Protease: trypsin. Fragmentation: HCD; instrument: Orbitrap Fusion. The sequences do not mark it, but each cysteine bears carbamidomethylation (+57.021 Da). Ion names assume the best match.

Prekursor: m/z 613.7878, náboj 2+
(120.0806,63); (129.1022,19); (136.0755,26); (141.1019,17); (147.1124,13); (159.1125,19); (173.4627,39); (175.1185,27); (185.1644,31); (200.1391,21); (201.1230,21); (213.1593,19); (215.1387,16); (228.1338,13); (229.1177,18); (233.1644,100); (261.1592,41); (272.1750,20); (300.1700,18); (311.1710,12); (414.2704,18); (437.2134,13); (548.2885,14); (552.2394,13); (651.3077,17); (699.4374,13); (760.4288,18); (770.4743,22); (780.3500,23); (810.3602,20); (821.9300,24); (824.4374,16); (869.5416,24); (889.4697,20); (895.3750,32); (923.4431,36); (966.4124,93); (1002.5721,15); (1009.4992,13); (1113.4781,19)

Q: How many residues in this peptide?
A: Residue count: 10.

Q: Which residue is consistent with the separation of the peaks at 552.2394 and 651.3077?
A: The separation is 99.0683, consistent with valine (V) at residue mass 99.0684.

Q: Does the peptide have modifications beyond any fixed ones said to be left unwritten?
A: No modifications to list.

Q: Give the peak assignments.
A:
233.16,a2
966.41,y8
120.08,F immonium
261.16,b2
895.38,y7
175.12,y1
780.35,y6
201.12,internal-EV-CO
1113.48,y9
229.12,internal-EV
651.31,y5
552.24,y4
437.21,y3

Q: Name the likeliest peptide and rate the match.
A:
1) LFADEVDFDR: high, 99%